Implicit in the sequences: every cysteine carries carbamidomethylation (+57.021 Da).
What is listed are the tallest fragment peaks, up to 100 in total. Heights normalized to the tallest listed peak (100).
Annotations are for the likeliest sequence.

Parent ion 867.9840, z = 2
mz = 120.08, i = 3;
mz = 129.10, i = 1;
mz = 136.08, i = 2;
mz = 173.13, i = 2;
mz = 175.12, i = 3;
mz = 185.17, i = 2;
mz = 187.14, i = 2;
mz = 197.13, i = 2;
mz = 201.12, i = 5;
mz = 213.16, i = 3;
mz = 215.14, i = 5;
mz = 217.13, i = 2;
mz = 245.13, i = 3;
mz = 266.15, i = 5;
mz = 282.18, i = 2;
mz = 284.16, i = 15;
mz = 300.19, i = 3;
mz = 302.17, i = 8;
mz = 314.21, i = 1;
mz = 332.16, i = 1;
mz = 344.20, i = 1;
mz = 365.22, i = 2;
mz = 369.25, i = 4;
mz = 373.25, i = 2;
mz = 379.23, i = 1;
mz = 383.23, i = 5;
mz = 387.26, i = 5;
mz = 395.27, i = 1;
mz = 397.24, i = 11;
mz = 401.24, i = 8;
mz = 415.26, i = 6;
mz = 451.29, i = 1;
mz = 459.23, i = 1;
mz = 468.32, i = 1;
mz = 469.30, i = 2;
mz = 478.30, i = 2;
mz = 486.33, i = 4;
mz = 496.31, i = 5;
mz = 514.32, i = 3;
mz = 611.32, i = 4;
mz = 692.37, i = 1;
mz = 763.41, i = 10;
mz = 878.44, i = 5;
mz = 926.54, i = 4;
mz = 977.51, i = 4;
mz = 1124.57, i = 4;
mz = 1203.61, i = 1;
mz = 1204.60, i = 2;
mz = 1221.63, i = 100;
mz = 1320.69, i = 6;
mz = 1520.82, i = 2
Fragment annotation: 175.12 (y1), 692.37 (y5), 763.41 (y6), 878.44 (y7), 977.51 (y8), 1124.57 (y9), 1221.63 (y10), 611.32 (y10(2+)), 1320.69 (y11), 1520.82 (y13), 215.14 (b2), 302.17 (b3), 415.26 (b4), 514.32 (b5), 1203.61 (y10-H2O), 1204.60 (y10-NH3), 197.13 (b2-H2O), 284.16 (b3-H2O), 397.24 (b4-H2O), 496.31 (b5-H2O), 187.14 (a2), 387.26 (a4), 486.33 (a5), 173.13 (internal SL-CO), 185.17 (internal LV-CO), 201.12 (internal SL), 213.16 (internal LV), 217.13 (internal PF-CO), 245.13 (internal PF), 282.18 (internal SLV-H2O), 300.19 (internal SLV), 344.20 (internal VPF), 401.24 (internal TSLV), 459.23 (internal PFVD), 120.08 (imm(F))
Peptide candidates:
- LTSLVPFVDAFQLER, fairly confident
Modified residues: none
Molecular formula: C81H127N19O23
Precursor error: +10.5 ppm
Explained intensity: 87%
Bonds covered: 10 of 14
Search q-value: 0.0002
Taxon: Homo sapiens
Measured neutral mass: 1733.953 Da

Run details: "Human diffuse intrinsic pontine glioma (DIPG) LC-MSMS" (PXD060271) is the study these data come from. The sample is from Homo sapiens. Experimental condition: material: cells; extract: anti-Flag immunoprecipitation. The digest was prepared with trypsin. Recorded with HCD fragmentation (instrument: Q Exactive HF).